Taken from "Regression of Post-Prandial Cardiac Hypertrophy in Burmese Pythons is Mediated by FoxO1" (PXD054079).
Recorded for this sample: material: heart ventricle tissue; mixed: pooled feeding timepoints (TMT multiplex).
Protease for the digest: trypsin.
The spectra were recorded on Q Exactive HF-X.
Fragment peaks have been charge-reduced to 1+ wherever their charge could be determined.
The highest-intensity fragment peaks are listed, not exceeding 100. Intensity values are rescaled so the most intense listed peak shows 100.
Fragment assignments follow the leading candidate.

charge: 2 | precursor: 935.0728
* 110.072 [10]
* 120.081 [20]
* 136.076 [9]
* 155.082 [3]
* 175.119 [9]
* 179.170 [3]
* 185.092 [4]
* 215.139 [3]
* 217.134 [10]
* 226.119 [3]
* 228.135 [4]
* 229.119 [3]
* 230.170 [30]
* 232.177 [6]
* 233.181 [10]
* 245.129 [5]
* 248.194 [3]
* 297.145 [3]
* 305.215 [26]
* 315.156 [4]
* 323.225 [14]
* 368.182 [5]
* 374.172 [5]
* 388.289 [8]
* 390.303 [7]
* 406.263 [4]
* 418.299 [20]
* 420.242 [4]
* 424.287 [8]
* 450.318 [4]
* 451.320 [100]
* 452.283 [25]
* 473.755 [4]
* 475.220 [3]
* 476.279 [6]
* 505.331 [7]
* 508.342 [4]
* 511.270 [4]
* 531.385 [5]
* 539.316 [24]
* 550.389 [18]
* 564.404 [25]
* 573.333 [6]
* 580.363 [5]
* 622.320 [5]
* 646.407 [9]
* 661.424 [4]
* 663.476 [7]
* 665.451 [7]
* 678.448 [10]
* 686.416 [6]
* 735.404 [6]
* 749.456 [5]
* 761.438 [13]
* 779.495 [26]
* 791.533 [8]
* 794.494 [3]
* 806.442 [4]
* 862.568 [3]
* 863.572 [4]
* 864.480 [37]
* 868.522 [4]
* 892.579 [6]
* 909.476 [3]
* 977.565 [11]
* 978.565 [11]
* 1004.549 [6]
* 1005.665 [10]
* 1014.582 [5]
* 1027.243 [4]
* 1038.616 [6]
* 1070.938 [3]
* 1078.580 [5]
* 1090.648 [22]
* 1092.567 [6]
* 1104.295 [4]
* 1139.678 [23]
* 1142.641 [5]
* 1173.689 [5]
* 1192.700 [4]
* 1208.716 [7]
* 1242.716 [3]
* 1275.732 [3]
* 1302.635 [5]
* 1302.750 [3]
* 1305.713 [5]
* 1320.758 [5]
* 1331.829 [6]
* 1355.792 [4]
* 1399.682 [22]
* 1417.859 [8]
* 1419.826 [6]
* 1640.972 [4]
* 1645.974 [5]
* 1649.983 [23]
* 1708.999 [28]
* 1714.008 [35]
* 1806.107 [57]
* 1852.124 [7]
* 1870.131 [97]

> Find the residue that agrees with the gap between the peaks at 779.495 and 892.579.
The match is leucine or isoleucine (L/I): gap 113.084, residue mass 113.084.

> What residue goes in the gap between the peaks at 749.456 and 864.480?
The residue matching the gap of 115.024 is aspartate (D), residue mass 115.027.

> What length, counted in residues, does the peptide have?
It has 11 residues.

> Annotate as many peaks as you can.
mz,ion
451.320,y1 +K[TMTpro]
550.389,y2 +V
678.448,y3 +Q
779.495,y4 +T
892.579,y5 +I
1005.665,y6 +L
1417.859,y10
452.283,b1 +[TMTpro]-F
539.316,b2 +S
749.456,b4 +PL
864.480,b5 +D
977.565,b6 +L
1090.648,b7 +I
661.424,y3-NH3
1173.689,b8-H2O
424.287,a1
120.081,imm F
305.215,cleaved tag
978.565,b6 13C

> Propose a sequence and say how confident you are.
[TMTpro]-FSPLDLITQVK[TMTpro]
Confidence: 99%

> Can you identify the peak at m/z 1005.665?
m/z 1005.665: y6, the last 6 residues (LITQVK), charge 1+.